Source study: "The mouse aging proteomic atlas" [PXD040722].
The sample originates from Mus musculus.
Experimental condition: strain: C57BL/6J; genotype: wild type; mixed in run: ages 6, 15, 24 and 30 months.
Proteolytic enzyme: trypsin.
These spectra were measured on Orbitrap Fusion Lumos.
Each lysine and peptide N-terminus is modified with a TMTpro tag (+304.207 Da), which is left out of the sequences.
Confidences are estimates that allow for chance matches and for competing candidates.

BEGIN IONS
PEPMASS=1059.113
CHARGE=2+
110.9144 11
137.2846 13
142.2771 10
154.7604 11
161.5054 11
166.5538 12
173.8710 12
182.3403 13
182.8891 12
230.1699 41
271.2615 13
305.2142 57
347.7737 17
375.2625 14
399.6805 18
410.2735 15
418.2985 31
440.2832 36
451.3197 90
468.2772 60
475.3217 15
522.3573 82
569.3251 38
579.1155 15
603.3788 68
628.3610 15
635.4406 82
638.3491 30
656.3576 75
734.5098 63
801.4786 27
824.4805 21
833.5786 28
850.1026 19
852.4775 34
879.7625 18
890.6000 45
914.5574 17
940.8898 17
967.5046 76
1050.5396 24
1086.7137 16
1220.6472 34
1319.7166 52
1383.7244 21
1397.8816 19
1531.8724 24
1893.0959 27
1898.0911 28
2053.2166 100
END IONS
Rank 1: YTSPVDM(ox)LGVVLAK, probability 0.99
Bonds covered: 11 of 13; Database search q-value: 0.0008; Protein match: Nebulin (Neb, A0A571BF58); Protein positions: 2352-2365; Neutral mass: 2116.211 Da; Stretches of unproven order: P4-V5, M7-L8
Marked peaks: 305.2142 -> intact tag, 440.2832 -> a1, 451.3197 -> y1, 468.2772 -> b1, 522.3573 -> y2, 569.3251 -> b2, 628.3610 -> a3, 635.4406 -> y3, 638.3491 -> b3-H2O, 656.3576 -> b3, 734.5098 -> y4, 824.4805 -> a5, 833.5786 -> y5, 852.4775 -> b5, 890.6000 -> y6, 967.5046 -> b6, 1050.5396 -> b7-CH4SO, 1086.7137 -> y8-CH4SO, 1220.6472 -> b9-CH4SO, 1319.7166 -> b10-CH4SO, 1383.7244 -> b10, 1531.8724 -> y12-NH3